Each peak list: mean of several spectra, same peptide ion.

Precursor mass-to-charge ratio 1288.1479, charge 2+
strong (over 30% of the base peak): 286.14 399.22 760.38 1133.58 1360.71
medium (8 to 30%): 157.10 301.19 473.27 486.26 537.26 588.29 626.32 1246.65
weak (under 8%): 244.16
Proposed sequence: (+43.01)-IELSSAQQTDVNLPYITADATGPK (confident, 99%)
Theoretical neutral mass: 2574.2813 Da
Matched intensity: 97%
Cleavages seen: 12 of 23
Protein: Chaperone protein DnaK (dnaK, P0A6Y8)
Location: 271-294
Order taken from the database: S5-V11, P14-I16, T17-A18, A20-T21, P23-K24
Peaks accounted for: 244.16: y2+; 301.19: y3+; 473.27: y5+; 588.29: y6+; 760.38: y8+; 1133.58: y11+; 1246.65: y12+; 1360.71: y13+; 157.10: b1+; 286.14: b2+; 399.22: b3+; 486.26: b4+; 626.32: b6-H2O+

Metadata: Material from Escherichia coli was analysed. Fragmentation was carried out by HCD.